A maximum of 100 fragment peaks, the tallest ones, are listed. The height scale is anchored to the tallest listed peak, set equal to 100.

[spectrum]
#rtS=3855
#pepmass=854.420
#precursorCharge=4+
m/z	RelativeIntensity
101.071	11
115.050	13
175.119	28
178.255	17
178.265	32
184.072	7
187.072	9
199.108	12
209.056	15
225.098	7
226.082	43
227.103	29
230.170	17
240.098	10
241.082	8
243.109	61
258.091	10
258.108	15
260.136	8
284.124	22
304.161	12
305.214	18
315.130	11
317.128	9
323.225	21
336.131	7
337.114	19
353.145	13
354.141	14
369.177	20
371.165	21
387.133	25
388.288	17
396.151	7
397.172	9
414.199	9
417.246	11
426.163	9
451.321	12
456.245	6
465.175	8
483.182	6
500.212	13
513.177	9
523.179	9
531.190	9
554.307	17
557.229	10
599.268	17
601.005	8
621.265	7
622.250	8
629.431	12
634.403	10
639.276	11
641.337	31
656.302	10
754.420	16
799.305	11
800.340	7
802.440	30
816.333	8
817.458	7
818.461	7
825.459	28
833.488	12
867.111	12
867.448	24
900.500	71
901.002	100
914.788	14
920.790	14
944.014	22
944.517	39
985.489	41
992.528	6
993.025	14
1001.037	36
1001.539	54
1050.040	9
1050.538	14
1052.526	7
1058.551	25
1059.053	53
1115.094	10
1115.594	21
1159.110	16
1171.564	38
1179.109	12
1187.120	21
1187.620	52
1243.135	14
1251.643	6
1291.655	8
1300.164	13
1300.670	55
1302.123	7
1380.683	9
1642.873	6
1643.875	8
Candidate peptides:
1) NQQEGVC(cam)PEGSIDNSPVK(tmtpro)WC(cam)ALSHLER (99%)
PTMs: carbamidomethylation on C7, a TMTpro tag on K18 and carbamidomethylation on C20
Theoretical neutral mass: 3413.6417 Da
Matched intensity: 67%
Bond coverage: 23 of 26
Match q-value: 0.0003
Protein: Serotransferrin (Tf, Q921I1)
Species: Mus musculus
Stretches of unproven order: N1-Q2, G10-S11, P16-V17
Labelled peaks:
- 901.002: y12^2 isotope
- 900.500: y12^2
- 243.109: b2
- 1001.539: y14^2 isotope
- 1059.053: y15^2 isotope
- 1187.620: y18^2 isotope
- 226.082: b2-17
- 985.489: y8
- 944.517: y13^2 isotope
- 1171.564: y9
- 1001.037: y14^2
- 641.337: y5
- 802.440: y10^2
- 825.459: y7
- 175.119: y1
- 387.133: internal-C(cam)PE
- 1058.551: y15^2
- 867.448: y20^3 isotope
- 284.124: internal-PEG
- 944.014: y13^2
- 1187.120: y18^2
- 1115.594: y16^2 isotope
- 371.165: b3
- 305.214: cleaved tag
- 554.307: y4
- 599.268: internal-PEGSID
- 754.420: y6
- 993.025: y14-17^2 isotope
- 1243.135: y19-17^2
- 1050.538: y15-17^2 isotope
- 354.141: b3-17
- 500.212: b4
- 1300.164: y20^2
- 304.161: y2
- 629.431: internal-PVK(tmtpro)
- 867.111: y20^3
- 639.276: b6-17
- 315.130: internal-QEG
- 101.071: imm(Q)
- 417.246: y3
- 799.305: b7-17
- 656.302: b6
- 1115.094: y16^2
- 557.229: b5
- 317.128: internal-GVC(cam)
- 1050.040: y15-17^2
- 414.199: internal-QEGV
- 816.333: b7
- 1291.655: y20-17^2
- 225.098: b2-18
- 992.528: y14-17^2
- 483.182: b4-17
- 1251.643: y19^2

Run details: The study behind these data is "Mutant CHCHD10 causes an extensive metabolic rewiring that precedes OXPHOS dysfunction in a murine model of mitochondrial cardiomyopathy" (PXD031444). Sample origin: Mus musculus. The sample: material: heart. The protease here was trypsin. For these measurements the instrument was Orbitrap Fusion Lumos and fragmentation was done by HCD.